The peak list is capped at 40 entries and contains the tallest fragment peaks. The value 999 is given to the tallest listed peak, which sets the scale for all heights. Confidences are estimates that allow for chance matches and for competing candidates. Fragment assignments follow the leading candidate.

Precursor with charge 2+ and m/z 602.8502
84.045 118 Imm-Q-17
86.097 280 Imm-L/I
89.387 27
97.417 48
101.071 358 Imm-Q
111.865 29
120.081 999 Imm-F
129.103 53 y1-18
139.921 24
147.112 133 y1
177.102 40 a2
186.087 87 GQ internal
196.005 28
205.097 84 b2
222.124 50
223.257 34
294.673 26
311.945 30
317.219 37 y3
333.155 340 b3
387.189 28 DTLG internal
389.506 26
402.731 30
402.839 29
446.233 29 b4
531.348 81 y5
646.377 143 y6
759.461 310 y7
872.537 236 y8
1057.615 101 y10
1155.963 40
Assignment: FGQLLDTLGIK
ID confidence: 0.99
Formula: C56H93N13O16; Bonds covered: 8 of 10; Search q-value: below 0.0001; From protein: Carbamoyl phosphate synthase arginine-specific large chain (carB, A0A060HEI9); Measured neutral mass: 1203.686 Da; Order taken from the database: T7-L8, G9-I10

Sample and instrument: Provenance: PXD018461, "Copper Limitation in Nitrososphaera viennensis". Organism: Nitrososphaera viennensis EN76. Experimental condition: strain: EN76; material: cells; treatment: copper limitation (TETA chelator); time: 13 days; extract: TRIzol protein extract. Digestion of the proteins employed trypsin. What were the spectra measured on? Q Exactive Plus. These are deconvoluted peaks, so an ion of higher charge, the precursor included, can appear at its 1+ m/z.